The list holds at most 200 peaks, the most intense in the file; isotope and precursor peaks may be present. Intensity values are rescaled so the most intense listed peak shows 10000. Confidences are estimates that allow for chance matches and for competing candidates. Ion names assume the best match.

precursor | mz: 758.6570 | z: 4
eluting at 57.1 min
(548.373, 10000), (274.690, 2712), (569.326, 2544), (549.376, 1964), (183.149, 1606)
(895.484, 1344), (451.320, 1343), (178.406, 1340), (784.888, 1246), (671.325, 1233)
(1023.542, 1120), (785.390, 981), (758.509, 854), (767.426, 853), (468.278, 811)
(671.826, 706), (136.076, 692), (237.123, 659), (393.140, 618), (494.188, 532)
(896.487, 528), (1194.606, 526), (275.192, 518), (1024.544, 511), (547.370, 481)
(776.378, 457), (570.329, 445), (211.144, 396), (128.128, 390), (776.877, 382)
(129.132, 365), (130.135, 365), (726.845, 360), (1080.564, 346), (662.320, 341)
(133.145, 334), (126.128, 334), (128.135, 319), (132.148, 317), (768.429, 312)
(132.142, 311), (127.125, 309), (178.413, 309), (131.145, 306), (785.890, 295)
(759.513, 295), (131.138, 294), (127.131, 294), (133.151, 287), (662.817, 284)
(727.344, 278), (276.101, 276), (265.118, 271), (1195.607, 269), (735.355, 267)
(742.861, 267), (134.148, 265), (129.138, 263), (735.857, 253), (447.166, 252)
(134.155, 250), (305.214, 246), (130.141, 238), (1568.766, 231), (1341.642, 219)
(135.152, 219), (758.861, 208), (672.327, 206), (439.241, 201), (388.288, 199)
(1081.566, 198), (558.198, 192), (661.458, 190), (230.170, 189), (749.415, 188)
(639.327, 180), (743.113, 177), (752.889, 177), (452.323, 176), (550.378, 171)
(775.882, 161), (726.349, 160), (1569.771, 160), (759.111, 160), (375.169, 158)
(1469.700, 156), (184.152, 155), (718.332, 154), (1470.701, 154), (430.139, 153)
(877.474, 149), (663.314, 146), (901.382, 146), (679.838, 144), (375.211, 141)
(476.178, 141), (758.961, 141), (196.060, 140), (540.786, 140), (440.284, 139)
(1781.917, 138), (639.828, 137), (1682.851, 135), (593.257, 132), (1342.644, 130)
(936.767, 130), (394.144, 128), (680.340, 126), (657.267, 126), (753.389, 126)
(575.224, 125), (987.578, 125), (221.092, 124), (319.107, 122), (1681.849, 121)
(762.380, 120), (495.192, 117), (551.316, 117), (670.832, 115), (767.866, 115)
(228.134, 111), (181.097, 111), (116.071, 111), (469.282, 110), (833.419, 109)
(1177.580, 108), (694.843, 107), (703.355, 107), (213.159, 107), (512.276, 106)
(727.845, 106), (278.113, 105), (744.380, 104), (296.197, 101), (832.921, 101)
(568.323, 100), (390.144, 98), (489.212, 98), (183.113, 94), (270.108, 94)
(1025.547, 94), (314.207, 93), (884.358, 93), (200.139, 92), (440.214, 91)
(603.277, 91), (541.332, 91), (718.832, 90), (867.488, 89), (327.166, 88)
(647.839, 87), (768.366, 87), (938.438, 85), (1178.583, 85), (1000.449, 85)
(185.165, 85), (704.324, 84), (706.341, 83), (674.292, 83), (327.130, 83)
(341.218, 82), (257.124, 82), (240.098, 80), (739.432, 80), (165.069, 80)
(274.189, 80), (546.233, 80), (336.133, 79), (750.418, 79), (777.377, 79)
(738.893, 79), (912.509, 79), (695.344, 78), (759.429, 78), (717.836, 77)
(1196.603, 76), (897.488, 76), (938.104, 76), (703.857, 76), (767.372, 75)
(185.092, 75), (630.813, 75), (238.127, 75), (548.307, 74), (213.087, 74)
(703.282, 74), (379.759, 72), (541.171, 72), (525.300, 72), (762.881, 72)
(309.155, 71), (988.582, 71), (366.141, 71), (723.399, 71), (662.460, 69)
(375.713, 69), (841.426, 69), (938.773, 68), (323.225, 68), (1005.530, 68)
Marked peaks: 451.320: y1 +K[TMTpro]; 548.373: y2 +P; 274.690: y2^2+; 661.458: y3 +I; 379.759: y4^2+ +P; 987.578: y7 +GGD; 468.278: b1 +[TMTpro]-Y; 569.326: b2 +T; 767.426: b4 +PT; 895.484: b5 +Q; 1023.542: b6 +Q; 1080.564: b7 +G; 1194.606: b8 +N; 1341.642: b9 +M[Oxidation]; 1469.700: b10 +Q; 1568.766: b11 +V; 1681.849: b12 +L; 551.316: b2-H2O; 749.415: b4-H2O; 877.474: b5-H2O; 1005.530: b6-H2O; 1177.580: b8-NH3; 440.284: a1; 541.332: a2; 739.432: a4; 867.488: a5; 183.149: internal-PI-CO; 185.092: internal-DP-CO; 185.165: internal-VL-CO; 200.139: internal-QV-CO; 211.144: internal-PI; 213.087: internal-DP; 213.159: internal-VL; 221.092: internal-YG; 228.134: internal-QV; 237.123: internal-TY-CO; 257.124: internal-QQ; 265.118: internal-TY; 270.108: internal-GDP; 276.101: internal-M[Oxidation]Q; 278.113: internal-YGG; 296.197: internal-LVT-H2O; 309.155: internal-PTQ-H2O; 314.207: internal-LVT; 319.107: internal-GNM[Oxidation]; 327.130: internal-GGDP; 327.166: internal-PTQ; 341.218: internal-QVL; 375.169: internal-M[Oxidation]QV; 390.144: internal-NM[Oxidation]Q; 393.140: internal-YGGD; 447.166: internal-QGNM[Oxidation]; 489.212: internal-NM[Oxidation]QV; 136.076: imm. Y; 305.214: intact tag; 126.128: reporter ion; 127.125: reporter ion; 127.131: reporter ion; 128.128: reporter ion; 128.135: reporter ion; 129.132: reporter ion; 129.138: reporter ion; 130.135: reporter ion; 130.141: reporter ion; 131.138: reporter ion; 131.145: reporter ion; 132.142: reporter ion; 132.148: reporter ion; 133.145: reporter ion; 133.151: reporter ion; 134.148: reporter ion; 134.155: reporter ion; 135.152: reporter ion; 184.152: internal-PI-CO iso1; 238.127: internal-TY-CO iso1; 275.192: y2^2+ iso1; 394.144: internal-YGGD iso1; 452.323: y1 iso1; 469.282: b1 iso1; 549.376: y2 iso1; 550.378: y2 iso2; 570.329: b2 iso1; 662.460: y3 iso1; 750.418: b4-H2O iso1; 768.429: b4 iso1; 896.487: b5 iso1; 897.488: b5 iso2; 988.582: y7 iso1; 1024.544: b6 iso1; 1025.547: b6 iso2; 1081.566: b7 iso1; 1178.583: b8-NH3 iso1; 1195.607: b8 iso1; 1196.603: b8 iso2; 1342.644: b9 iso1; 1470.701: b10 iso1; 1569.771: b11 iso1; 1682.851: b12 iso1
Peptide: [TMTpro]-YTPTQQGNM[Oxidation]QVLVTYGGDPIPK[TMTpro] - confident
Precursor error: +0.2 ppm | Cleavages seen: 16 of 21 | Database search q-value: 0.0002 | From protein: Filamin-B (FLNB, O75369) | Location: 910-931 | Residues the ladder does not order: P3-T4, V13-Y15, G16-D18

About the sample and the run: The sample material stems from Homo sapiens. Enzyme used for proteolysis: trypsin. Note that the data were acquired on Orbitrap Fusion Lumos with HCD fragmentation.